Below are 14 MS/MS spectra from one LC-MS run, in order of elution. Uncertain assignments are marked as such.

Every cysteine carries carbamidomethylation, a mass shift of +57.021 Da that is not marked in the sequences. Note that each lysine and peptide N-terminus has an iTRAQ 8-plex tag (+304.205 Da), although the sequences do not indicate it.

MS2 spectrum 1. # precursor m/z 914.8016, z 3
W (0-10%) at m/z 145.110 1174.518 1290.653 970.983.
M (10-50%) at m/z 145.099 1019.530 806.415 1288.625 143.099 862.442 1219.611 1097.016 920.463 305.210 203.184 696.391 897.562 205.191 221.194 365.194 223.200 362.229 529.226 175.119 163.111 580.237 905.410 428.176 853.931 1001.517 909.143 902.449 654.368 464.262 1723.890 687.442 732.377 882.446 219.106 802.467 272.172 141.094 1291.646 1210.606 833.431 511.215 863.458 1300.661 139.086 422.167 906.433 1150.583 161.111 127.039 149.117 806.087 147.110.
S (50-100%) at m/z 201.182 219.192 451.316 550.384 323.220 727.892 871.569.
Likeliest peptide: Q(-17.03)STQTSVPGDFPHRDHDVK (35%); or QSTQ(-17.03)TSVPGDFPHRDHDVK (35%)
Localization is not certain.
Precursor neutral mass: 2741.383 Da
Matched peaks (top candidate): y1 at 451.316; y2 at 550.384; y4 at 802.467; y8++ at 654.368; y9++ at 727.892; y12 at 1723.890; y12++ at 862.442; b4 at 732.377; b5 at 833.431; b6 at 920.463; b7 at 1019.530; b10 at 1288.625; b15++ at 970.983; b17++ at 1097.016; y12-NH3++ at 853.931; b6-H2O at 902.449; b7-H2O at 1001.517; precursor-NH3+++ at 909.143; whole tag at 305.210

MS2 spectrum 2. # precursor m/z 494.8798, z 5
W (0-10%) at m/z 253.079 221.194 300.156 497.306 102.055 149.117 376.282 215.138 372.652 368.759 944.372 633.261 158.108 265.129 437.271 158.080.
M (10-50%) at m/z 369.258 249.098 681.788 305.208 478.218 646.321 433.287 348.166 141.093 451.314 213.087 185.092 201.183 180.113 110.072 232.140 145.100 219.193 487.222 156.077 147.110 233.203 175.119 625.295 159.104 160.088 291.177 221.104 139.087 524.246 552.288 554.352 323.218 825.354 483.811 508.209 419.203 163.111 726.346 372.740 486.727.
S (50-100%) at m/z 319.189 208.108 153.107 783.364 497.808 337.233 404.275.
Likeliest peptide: KQELAGMDDEHRK isolated at M+1 (99%)
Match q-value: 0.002; Species: Penaeus vannamei; Precursor neutral mass: 2469.363 Da (M+1 peak)
Matched peaks: y1 at 451.314; y3++ at 372.740; y6++ at 552.288; y8++ at 646.321; b1++ at 369.258; b2++ at 433.287; b3++ at 497.808; b4++ at 554.352; imm. E at 102.055; imm. H at 110.072

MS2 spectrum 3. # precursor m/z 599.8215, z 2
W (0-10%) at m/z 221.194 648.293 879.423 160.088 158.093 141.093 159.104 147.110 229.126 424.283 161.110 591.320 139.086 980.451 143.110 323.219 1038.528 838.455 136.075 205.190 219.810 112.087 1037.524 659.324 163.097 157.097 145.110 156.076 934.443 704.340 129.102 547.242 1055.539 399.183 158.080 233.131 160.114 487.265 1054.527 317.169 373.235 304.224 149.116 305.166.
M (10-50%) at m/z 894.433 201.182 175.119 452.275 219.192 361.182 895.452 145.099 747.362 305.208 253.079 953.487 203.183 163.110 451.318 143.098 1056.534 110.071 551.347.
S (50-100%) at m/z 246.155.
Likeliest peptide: FVTADDAR (99%)
Error: -1.0 ppm; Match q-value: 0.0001; Precursor neutral mass: 1197.628 Da
Matched peaks: y1 at 175.119; y2 at 246.155; y3 at 361.182; y5 at 547.242; y6 at 648.293; y7 at 747.362; b1 at 452.275; b2 at 551.347; b5 at 838.455; b6 at 953.487; y1-NH3 at 158.093; y2-NH3 at 229.126; a1 at 424.283; imm. R-NH3 at 112.087

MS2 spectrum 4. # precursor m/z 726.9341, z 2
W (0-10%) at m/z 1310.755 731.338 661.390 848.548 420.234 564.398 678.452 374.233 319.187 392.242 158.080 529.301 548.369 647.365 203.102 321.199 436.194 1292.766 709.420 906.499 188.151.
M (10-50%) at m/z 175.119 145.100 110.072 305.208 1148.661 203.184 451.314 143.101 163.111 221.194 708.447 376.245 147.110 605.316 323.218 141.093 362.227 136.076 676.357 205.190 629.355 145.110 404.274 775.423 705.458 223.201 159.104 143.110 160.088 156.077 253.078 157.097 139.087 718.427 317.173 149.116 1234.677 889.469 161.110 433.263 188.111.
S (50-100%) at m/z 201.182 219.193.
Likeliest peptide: ANDAVNKL (70%)
Precursor neutral mass: 1451.854 Da
Matched peaks: y2 at 564.398; y3 at 678.452; y5 at 848.548; b1 at 376.245; b3 at 605.316; b4 at 676.357; b5 at 775.423; b6 at 889.469; b7++ at 661.390; precursor-NH3++ at 718.427

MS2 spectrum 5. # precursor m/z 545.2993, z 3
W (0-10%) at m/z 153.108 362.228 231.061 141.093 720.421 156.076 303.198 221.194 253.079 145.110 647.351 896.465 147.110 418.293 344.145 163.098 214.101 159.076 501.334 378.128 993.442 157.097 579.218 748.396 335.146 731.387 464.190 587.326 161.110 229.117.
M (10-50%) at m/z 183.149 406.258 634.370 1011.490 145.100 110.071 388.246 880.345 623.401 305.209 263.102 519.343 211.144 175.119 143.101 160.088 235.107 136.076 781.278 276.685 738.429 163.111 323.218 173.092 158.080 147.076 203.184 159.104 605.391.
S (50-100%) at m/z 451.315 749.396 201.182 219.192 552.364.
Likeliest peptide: TLN(+0.98)DFDATK (99%)
Error: -3.6 ppm; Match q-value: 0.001; Species: Penaeus vannamei; Precursor neutral mass: 1632.876 Da
Matched peaks: y1 at 451.315; y2 at 552.364; y2++ at 276.685; y3 at 623.401; y4 at 738.429; b1 at 406.258; b2 at 519.343; b3 at 634.370; b4 at 749.396; b5 at 896.465; b6 at 1011.490; y3-H2O at 605.391; y3-H2O++ at 303.198; y4-H2O at 720.421; b2-H2O at 501.334; b4-H2O at 731.387; LN(+0.98)D internal at 344.145; N(+0.98)DF internal at 378.128; whole tag at 305.209

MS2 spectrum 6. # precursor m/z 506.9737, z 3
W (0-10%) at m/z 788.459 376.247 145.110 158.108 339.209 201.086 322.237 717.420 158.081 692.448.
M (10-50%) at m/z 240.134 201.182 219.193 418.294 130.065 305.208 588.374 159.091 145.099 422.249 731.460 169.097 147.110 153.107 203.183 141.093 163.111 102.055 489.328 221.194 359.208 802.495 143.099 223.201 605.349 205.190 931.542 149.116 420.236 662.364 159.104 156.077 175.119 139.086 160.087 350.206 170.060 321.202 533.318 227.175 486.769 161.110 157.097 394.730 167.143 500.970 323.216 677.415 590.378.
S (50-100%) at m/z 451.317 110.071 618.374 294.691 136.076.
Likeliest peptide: ALEIAEHK (99%)
Error: -2.3 ppm; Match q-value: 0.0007; Species: Penaeus vannamei; Precursor neutral mass: 1517.899 Da
Matched peaks: y1 at 451.317; y2 at 588.374; y2++ at 294.691; y3 at 717.420; y3++ at 359.208; y4 at 788.459; y4++ at 394.730; b1 at 376.247; b2 at 489.328; b3 at 618.374; b4 at 731.460; b5 at 802.495; b6 at 931.542; y3-H2O++ at 350.206; a3 at 590.378; precursor-H2O+++ at 500.970; imm. E at 102.055; imm. H at 110.071

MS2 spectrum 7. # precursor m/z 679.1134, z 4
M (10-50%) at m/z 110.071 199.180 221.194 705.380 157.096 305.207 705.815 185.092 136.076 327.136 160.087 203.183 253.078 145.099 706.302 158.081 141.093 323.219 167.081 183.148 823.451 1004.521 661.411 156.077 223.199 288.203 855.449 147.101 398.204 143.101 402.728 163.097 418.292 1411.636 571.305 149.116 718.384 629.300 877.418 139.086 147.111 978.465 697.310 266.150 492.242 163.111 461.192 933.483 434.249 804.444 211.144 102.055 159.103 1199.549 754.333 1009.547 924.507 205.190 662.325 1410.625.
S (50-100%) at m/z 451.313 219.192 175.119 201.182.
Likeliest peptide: GGTANVEAPLTM(+15.99)IEGEESRK (70%); or GGTANVEAP(+15.99)LTMIEGEESRK (10%)
Localization is not certain.
Species: Penaeus vannamei; Precursor neutral mass: 2712.424 Da
Matched peaks (top candidate): y1 at 451.313; y6 at 1009.547; y12++ at 855.449; b5 at 705.380; b6 at 804.444; b7 at 933.483; b8 at 1004.521; y12-CH4SO++ at 823.451; imm. E at 102.055; whole tag at 305.207

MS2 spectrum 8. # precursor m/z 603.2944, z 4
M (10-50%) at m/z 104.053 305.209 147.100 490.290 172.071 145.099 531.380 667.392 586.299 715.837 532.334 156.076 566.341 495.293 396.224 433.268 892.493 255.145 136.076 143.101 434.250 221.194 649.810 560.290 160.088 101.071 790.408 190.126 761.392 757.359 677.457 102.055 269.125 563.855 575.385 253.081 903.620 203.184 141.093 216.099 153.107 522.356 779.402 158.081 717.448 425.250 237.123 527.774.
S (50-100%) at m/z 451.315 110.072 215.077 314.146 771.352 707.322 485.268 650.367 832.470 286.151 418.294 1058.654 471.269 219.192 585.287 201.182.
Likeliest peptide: FRWEMN(+0.98)EDQMATDK (98%)
Error: -2.9 ppm; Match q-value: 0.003; Species: Penaeus vannamei; Precursor neutral mass: 2409.148 Da
Matched peaks: y1 at 451.315; y2 at 566.341; y3 at 667.392; b5++ at 527.774; b6++ at 585.287; b7++ at 649.810; b8++ at 707.322; b9++ at 771.352; y3-NH3 at 650.367; imm. Q at 101.071; imm. E at 102.055; imm. M at 104.053; whole tag at 305.209

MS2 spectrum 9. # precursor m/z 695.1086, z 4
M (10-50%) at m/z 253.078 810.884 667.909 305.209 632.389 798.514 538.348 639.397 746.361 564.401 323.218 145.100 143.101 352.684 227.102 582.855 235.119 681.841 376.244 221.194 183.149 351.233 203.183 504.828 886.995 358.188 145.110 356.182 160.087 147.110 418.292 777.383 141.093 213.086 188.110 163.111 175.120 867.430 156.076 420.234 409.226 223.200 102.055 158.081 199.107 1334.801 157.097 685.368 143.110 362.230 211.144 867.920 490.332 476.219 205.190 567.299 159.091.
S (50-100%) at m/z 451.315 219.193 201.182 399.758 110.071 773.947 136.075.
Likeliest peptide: AESERDELQEELNQYTSK (90%)
Error: +2.7 ppm; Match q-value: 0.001; Species: Penaeus vannamei; Precursor neutral mass: 2776.405 Da
Matched peaks: y1 at 451.315; y2 at 538.348; y3 at 639.397; b1 at 376.244; b9++ at 681.841; b10++ at 746.361; b11++ at 810.884; b12++ at 867.430; imm. E at 102.055; imm. Y at 136.075; whole tag at 305.209

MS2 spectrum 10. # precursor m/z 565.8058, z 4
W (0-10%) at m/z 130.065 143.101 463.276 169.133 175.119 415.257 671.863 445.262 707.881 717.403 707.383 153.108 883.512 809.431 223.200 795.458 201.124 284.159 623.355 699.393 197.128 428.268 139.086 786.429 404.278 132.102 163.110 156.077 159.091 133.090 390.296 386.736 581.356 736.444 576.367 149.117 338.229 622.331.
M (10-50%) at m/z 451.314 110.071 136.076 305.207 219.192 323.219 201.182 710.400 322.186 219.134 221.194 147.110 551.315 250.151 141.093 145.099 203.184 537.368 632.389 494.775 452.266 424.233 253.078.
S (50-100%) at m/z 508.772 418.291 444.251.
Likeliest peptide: LYEHAVDIVMIEDRPR (99%)
Error: -2.1 ppm; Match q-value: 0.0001; Species: Penaeus vannamei; Precursor neutral mass: 2259.194 Da
Matched peaks: y1 at 175.119; y3 at 428.268; y10++ at 622.331; y11++ at 671.863; y12++ at 707.383; b1 at 418.291; b2 at 581.356; b3 at 710.400; b4++ at 424.233; b8++ at 623.355; a1 at 390.296; imm. H at 110.071; imm. Y at 136.076; y12++ isotope at 707.881

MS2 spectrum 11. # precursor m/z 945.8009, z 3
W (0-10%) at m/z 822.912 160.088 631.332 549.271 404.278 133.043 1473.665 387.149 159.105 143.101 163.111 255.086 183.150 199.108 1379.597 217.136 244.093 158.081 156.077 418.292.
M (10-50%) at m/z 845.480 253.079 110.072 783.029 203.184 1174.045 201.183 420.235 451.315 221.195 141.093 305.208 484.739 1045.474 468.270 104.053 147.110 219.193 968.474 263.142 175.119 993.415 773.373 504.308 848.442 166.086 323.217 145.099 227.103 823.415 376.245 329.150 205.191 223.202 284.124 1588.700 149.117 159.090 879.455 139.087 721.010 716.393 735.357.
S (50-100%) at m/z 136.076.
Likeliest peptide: AQPDHDPNTQHVLCGADADLIML (90%)
Error: +6.2 ppm; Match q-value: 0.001; Species: Penaeus vannamei; Precursor neutral mass: 2834.381 Da
Matched peaks: y2 at 263.142; b1 at 376.245; b2 at 504.308; b4 at 716.393; b6 at 968.474; b6++ at 484.739; b11++ at 773.373; b12++ at 822.912; b13++ at 879.455; b19++ at 1174.045; GAD internal at 244.093; imm. M at 104.053; imm. H at 110.072; imm. C(cam) at 133.043; b12++ isotope at 823.415

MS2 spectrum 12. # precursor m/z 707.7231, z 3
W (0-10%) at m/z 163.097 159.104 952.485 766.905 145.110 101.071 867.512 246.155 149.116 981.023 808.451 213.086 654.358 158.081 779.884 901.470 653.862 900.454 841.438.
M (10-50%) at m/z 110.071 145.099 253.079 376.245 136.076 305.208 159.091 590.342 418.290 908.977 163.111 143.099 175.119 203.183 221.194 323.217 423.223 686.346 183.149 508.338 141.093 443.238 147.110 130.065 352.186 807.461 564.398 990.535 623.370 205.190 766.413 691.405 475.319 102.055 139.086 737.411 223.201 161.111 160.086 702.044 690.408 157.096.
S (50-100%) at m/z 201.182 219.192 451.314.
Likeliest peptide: AVDFINQQEWIK, carrying a sodium ion in place of a proton (+21.982 Da) at an undetermined site (90%)
Precursor neutral mass: 2120.147 Da
Matched peaks: y1 at 451.314; y2 at 564.398; y9++ at 766.413; b1 at 376.245; b2 at 475.319; b3 at 590.342; b4 at 737.411; precursor-NH3+++ at 702.044; imm. Q at 101.071; imm. W at 159.091; whole tag at 305.208

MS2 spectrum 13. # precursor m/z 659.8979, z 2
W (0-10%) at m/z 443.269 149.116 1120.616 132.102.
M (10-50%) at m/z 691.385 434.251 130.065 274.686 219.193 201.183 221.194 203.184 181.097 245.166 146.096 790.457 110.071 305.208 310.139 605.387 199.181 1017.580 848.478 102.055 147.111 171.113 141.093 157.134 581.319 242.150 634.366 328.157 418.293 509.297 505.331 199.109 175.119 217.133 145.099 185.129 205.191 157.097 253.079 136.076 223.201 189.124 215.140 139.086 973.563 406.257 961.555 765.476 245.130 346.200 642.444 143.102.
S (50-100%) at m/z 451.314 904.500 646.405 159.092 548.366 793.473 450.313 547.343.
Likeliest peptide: TVEGVNIIGL (90%)
Error: +0.1 ppm; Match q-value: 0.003; Species: Penaeus vannamei; Precursor neutral mass: 1317.781 Da
Matched peaks: y1 at 132.102; y2 at 189.124; b1 at 406.257; b2 at 505.331; b3 at 634.366; b4 at 691.385; b5 at 790.457; b6 at 904.500; b7 at 1017.580; y2-H2O at 171.113; imm. E at 102.055

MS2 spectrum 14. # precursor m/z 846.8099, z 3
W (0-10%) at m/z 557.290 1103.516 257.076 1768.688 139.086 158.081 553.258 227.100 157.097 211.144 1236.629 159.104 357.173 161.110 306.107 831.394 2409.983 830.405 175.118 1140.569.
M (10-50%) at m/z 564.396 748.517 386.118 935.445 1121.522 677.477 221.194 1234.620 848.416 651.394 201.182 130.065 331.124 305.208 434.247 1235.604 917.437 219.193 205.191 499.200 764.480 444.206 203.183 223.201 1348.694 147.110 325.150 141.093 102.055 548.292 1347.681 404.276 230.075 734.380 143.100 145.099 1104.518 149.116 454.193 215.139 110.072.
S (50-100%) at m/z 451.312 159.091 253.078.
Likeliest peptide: ENWNSWLLTNDIALIK (99%)
Error: -1.0 ppm; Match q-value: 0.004; Species: Penaeus vannamei; Precursor neutral mass: 2537.408 Da
Matched peaks: y1 at 451.312; y2 at 564.396; y3 at 677.477; y4 at 748.517; b1 at 434.247; b2 at 548.292; b3 at 734.380; b4 at 848.416; b5 at 935.445; b6 at 1121.522; b7 at 1234.620; b8 at 1347.681; b4-H2O at 830.405; b4-NH3 at 831.394; b5-H2O at 917.437; b6-H2O at 1103.516; b6-NH3 at 1104.518; LT internal at 215.139; ND internal at 230.075; TND internal at 331.124; LTND internal at 444.206; imm. E at 102.055; imm. W at 159.091; whole tag at 305.208; b8 isotope at 1348.694

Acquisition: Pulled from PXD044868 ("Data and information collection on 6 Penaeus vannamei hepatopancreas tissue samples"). Material from Penaeus vannamei was analysed. Shrimp (Penaeus vannamei) were injected with dsRNA against interferon regulatory factor (PvIRF) or control EGFP dsRNA, then infected with white spot syndrome virus 12 h later. Hepatopancreas was collected 12 h after infection, pooled into three subgroups per group, and profiled by iTRAQ quantitative proteomics. Conditions of this sample: material: hepatopancreas; treatment: white spot syndrome virus infection; time: 12 h post infection. Proteins were proteolysed with trypsin. Which instrument? Q Exactive HF.